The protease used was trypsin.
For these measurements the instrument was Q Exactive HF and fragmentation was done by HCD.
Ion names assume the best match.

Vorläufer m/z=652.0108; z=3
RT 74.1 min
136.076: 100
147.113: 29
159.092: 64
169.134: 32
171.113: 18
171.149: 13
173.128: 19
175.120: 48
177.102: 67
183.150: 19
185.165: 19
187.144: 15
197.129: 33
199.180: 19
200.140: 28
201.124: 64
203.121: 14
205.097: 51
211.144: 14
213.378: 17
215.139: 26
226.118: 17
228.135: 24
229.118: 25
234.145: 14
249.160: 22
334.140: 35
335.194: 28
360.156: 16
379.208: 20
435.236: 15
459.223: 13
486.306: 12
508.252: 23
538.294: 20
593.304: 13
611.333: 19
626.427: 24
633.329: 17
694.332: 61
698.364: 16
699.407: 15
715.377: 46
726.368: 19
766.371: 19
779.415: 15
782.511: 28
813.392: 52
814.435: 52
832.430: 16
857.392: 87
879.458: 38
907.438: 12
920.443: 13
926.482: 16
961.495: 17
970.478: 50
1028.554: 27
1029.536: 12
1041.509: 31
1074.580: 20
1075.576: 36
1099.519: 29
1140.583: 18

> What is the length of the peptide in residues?
17 residues.

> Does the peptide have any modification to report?
Nope.

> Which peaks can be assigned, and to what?
ion	m/z
y1 +K	147.113
y2 +S	234.145
y3 +T	335.194
y5 +YI	611.333
y6 +D	726.368
y7 +S	813.392
y8 +I	926.482
y9 +D	1041.509
y10 +V	1140.583
b2 +NL	228.135
b6	715.377
b7 +V	814.435
b9 +VD	1028.554
y3-H2O 2+	159.092
a2	200.140
internal-PDF	360.156
internal-PDFV	459.223
immonium Y	136.076

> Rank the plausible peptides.
* NLKPDFVVDISDYITSK: 0.99
Looks chimeric with: GFELYWEGFR [z=2] - y1 175.120, b2 205.097, b3 334.140, y3 379.208, y4 508.252, y5 694.332, y6 857.392, y7 970.478, y8 1099.519